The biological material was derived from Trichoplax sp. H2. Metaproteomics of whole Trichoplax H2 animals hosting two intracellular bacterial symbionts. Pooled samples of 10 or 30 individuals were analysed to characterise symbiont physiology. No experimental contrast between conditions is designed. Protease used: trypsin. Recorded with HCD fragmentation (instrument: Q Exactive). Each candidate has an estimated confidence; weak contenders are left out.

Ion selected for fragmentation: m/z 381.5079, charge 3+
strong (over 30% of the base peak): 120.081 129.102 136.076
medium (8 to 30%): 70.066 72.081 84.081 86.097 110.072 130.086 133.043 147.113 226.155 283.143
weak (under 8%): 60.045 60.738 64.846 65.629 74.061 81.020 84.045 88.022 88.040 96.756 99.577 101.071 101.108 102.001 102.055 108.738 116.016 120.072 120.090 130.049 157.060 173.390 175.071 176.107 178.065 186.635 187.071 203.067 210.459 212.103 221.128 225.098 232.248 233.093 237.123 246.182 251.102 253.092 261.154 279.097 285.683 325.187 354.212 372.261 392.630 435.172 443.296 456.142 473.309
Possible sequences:
1) C(cam)C(cam)DHPNIVK (confidence 98%)
Mods: carbamidomethylation on C1 and carbamidomethylation on C2; Theoretical neutral mass: 1141.5008 Da; Precursor error: +0.9 ppm; Explained intensity: 45%; Measured neutral mass: 1141.502 Da
Labelled peaks: 129.102 [y1-H2O] | 84.081 [immonium K-NH3] | 70.066 [immonium P] | 72.081 [immonium V] | 110.072 [immonium H] | 130.086 [y1-NH3] | 147.113 [y1] | 86.097 [immonium L/I] | 133.043 [a1] | 74.061 [y1++] | 285.683 [y5++] | 392.630 [b6++] | 325.187 [int(PNI)] | 88.040 [immonium D] | 473.309 [y4] | 101.108 [immonium K] | 246.182 [y2] | 354.212 [y6++]